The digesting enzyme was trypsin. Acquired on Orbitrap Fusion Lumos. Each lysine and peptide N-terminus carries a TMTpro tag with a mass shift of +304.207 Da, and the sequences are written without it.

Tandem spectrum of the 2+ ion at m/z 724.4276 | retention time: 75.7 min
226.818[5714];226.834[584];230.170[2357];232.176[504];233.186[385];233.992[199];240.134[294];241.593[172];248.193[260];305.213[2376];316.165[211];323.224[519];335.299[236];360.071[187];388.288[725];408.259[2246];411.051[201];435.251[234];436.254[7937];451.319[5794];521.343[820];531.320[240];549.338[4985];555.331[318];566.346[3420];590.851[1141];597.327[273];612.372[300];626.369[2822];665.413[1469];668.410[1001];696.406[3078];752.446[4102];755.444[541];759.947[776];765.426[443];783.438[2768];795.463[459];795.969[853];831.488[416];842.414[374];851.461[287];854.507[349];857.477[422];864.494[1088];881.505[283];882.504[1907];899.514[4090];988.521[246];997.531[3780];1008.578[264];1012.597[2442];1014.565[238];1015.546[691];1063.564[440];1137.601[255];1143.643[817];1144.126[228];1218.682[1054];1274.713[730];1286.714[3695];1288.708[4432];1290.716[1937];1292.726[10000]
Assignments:
  451.319 y1
  566.346 y2
  665.413 y3
  752.446 y4
  899.514 y5
  1012.597 y6
  436.254 b1
  549.338 b2
  696.406 b3
  783.438 b4
  882.504 b5
  997.531 b6
  881.505 y5-H2O
  765.426 b4-H2O
  864.494 b5-H2O
  408.259 a1
  521.343 a2
  668.410 a3
  755.444 a4
  854.507 a5
  305.213 tag ion
Shortlist:
  MIFSVDK	very strong
PTMs: only the fixed ones; Elemental formula: C54[13C]14H112N10[15N]4O17S; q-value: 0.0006; Neutral mass: 1446.841 Da; Residues the ladder does not order: none